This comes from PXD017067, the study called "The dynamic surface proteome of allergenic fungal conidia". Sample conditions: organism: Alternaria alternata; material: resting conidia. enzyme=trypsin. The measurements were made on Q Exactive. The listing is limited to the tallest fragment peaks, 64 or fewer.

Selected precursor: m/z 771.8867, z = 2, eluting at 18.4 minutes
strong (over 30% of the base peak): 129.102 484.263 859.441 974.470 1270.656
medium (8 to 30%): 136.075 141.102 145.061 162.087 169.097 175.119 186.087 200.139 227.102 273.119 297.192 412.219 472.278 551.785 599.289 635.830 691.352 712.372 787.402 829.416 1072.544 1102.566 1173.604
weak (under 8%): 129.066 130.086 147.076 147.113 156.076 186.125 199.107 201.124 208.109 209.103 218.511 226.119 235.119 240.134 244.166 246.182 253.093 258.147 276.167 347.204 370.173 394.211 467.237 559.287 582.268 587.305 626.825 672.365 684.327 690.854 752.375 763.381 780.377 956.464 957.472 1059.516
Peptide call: SGQPAKDFIDHATR, probability 0.99
Mods: none
Chemical formula: C66H103N21O22
Monoisotopic mass: 1541.7587 Da
Error: +0.1 ppm
Bond coverage: 12 of 13
Residues whose order the peaks leave open: S1-G2
Peak annotations: int PA-CO 141.102, b2 145.061, int PA 169.097, y1 175.119, int GQ 186.087, int AK 200.139, int HA 209.103, int QP 226.119, int DH 253.093, b3 273.119, y2 276.167, int PAK 297.192, y3 347.204, b4 370.173, int PAKD 412.219, y4-NH3 467.237, y4 484.263, y9(2+) 551.785, int PAKDF 559.287, y5-NH3 582.268, y10(2+) 587.305, y5 599.289, y11-H2O(2+) 626.825, y11(2+) 635.830, b7 684.327, y12-H2O(2+) 690.854, y12-NH3(2+) 691.352, y6 712.372, parent-NH3(2+) 763.381, y7 859.441, y8-H2O 956.464, y8-H2O M+1 957.472, y8 974.470, b10 1059.516, y9 1102.566, y10 1173.604, y11 1270.656